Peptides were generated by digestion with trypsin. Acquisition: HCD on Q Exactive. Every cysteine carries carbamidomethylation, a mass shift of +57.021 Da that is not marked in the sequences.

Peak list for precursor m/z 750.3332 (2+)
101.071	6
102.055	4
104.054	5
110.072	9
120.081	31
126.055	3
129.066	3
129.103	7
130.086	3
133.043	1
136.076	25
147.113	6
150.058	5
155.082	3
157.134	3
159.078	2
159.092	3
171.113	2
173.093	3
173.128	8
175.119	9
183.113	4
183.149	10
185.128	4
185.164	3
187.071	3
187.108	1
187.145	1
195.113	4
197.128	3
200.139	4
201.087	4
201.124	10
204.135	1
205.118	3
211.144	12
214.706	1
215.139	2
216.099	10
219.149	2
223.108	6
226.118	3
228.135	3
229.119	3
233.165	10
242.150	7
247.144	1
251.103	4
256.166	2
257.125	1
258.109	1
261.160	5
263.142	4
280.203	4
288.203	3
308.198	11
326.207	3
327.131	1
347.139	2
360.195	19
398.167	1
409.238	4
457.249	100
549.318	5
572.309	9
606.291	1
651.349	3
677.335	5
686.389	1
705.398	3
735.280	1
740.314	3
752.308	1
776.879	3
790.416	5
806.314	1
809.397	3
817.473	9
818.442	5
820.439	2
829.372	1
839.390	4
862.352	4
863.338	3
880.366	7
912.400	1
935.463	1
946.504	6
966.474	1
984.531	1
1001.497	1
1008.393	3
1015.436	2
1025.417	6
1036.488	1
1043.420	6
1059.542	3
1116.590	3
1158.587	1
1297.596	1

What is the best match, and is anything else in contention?
TNMSGGGFAGYPPLM
Chance of being right: 99%

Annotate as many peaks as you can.
101.071 (AG-CO internal), 104.054 (imm M), 120.081 (imm F), 129.066 (AG internal), 136.076 (imm Y), 150.058 (y(1)), 183.149 (PL-CO internal), 195.113 (PP internal), 211.144 (PL internal), 216.099 (b(2)), 263.142 (y(2)), 308.198 (PPL internal), 347.139 (b(3)), 360.195 (y(3)), 457.249 (y(4)), 677.335 (y(6)), 735.280 (b(8)-NH3), 752.308 (b(8)), 806.314 (b(9)-NH3), 862.352 (b(10)-H2O), 863.338 (b(10)-NH3), 880.366 (b(10)), 1015.436 (a(11)), 1025.417 (b(11)-H2O), 1043.420 (b(11))

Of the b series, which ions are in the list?
b2, b3, b8, b10 and b11.

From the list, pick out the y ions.
y1, y2, y3, y4 and y6.

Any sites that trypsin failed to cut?
It has none.

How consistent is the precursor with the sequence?
That is an error of -4.4 ppm, since the calculated m/z is 750.3365.